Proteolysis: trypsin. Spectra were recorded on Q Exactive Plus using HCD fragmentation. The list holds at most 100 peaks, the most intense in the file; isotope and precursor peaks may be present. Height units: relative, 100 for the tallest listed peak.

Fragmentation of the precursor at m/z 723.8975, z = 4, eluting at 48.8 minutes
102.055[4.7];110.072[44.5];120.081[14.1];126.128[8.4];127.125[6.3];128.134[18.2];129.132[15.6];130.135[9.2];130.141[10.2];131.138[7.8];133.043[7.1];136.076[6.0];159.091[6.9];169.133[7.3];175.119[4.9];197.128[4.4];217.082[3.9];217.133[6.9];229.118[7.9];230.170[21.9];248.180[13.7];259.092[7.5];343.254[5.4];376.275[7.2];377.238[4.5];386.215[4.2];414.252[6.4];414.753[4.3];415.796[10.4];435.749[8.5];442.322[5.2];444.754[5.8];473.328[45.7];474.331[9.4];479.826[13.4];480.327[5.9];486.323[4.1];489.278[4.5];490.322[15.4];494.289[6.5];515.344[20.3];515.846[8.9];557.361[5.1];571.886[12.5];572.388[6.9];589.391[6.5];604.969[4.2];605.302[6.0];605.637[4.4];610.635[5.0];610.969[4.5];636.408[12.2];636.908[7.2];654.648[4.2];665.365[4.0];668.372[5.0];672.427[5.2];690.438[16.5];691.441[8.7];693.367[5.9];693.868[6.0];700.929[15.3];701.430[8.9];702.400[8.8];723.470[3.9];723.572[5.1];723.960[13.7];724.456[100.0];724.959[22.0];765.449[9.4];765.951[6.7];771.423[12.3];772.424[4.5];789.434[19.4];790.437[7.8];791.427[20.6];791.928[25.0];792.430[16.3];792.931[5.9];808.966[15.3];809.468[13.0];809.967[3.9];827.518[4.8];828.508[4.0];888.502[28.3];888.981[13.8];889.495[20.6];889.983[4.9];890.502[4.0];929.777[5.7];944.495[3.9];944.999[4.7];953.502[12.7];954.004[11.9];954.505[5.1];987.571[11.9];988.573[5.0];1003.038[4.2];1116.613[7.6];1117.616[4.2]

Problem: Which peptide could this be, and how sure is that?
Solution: [+229.1629]-FLPDSVVEC[+57.0215]SEEELAQK[+229.1629]PK[+229.1629], probability 0.99

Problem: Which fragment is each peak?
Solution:
y1: 376.275
y2: 473.328
y3++: 415.796
y4++: 479.826
y5++: 515.344
y6++: 571.886
y7++: 636.408
y8++: 700.929
y9++: 765.449
y10++: 808.966
y11++: 888.981
y12++: 953.502
y13++: 1003.038
b1: 377.238
b2: 490.322
b4: 702.400
b5: 789.434
b6: 888.502
b7: 987.571
b8: 1116.613
y12-H2O++: 944.495
b5-H2O: 771.423
int SE: 217.082
int VE: 229.118
int EE: 259.092
int QK[+229.1629]: 486.323
int AQK[+229.1629]: 557.361
imm(E): 102.055
imm(F): 120.081
imm(C(cam)): 133.043
cleaved tag: 230.170
reporter: 126.128
reporter: 127.125
reporter: 128.134
reporter: 129.132
reporter: 130.135
reporter: 130.141
reporter: 131.138
y2 M+1: 474.331
y4++ M+1: 480.327
y5++ M+1: 515.846
y6++ M+1: 572.388
y7++ M+1: 636.908
y8++ M+1: 701.430
y9++ M+1: 765.951
b5-H2O M+1: 772.424
b5 M+1: 790.437
y10++ M+1: 809.468
y10++ M+2: 809.967
y12-H2O++ M+1: 944.999
y12++ M+1: 954.004
y12++ M+2: 954.505
b7 M+1: 988.573
b8 M+1: 1117.616

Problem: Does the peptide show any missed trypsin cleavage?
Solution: None present.